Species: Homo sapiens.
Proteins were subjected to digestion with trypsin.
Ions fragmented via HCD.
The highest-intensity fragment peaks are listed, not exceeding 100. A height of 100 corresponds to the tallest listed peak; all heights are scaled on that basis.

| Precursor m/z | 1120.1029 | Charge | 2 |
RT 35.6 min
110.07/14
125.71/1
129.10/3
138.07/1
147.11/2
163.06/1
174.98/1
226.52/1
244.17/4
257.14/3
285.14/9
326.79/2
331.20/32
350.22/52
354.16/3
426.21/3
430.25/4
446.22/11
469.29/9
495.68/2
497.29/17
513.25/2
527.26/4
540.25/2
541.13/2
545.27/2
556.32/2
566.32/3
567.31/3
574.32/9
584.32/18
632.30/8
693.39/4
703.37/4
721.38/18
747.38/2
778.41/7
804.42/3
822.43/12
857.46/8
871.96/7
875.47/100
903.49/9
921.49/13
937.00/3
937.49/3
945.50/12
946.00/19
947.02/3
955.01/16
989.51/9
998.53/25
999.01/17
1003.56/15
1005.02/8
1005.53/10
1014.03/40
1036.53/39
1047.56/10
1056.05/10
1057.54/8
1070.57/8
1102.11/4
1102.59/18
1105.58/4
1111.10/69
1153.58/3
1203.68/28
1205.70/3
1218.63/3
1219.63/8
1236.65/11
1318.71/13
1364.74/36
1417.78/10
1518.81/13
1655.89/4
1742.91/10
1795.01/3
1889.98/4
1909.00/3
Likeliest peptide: VLHFSHTVDSLKPGFKDSPK (confidence 99%)
Modified residues: none | Elemental formula: C103H159N27O29 | Error: +5.2 ppm | Matched intensity: 84% | Backbone bonds with an ion: 18 of 19 | Protein match: Serpin B11 (SERPINB11, Q96P15) | Protein positions: 57-76 | Species: Homo sapiens | Observed mass: 2238.191 Da | Order not fixed by the main ion series: S10-L11
Peak annotations:
  875.47 y_8
  1111.10 parent-H2O^2+
  350.22 b_3
  1014.03 y_18^2+
  1036.53 b_9
  1364.74 b_12
  331.20 y_3
  1203.68 y_11
  998.53 b_18^2+
  946.00 b_17-H2O^2+
  584.32 b_5
  721.38 b_6
  497.29 b_4
  955.01 b_17^2+
  1003.56 y_9
  110.07 immonium H
  1518.81 b_14
  1318.71 y_12
  921.49 b_8
  945.50 y_17^2+
  822.43 b_7
  1236.65 b_11
  446.22 y_4
  1742.91 y_16
  1417.78 y_13
  469.29 a_4
  903.49 b_8-H2O
  989.51 b_18-H2O^2+
  574.32 y_5
  285.14 int(HF)
  1005.02 y_18-H2O^2+
  1070.57 y_19^2+
  857.46 y_8-H2O
  871.96 y_16^2+
  778.41 y_7
  693.39 a_6
  703.37 b_6-H2O
  1655.89 y_15
  1889.98 y_17
  430.25 int(KPGF)
  244.17 y_2
  257.14 int(HF-CO)
  804.42 b_7-H2O
  1218.63 b_11-H2O
  129.10 y_1-H2O
  1909.00 b_17
  566.32 b_5-H2O
  545.27 int(PGFKD)
  556.32 a_5
  147.11 y_1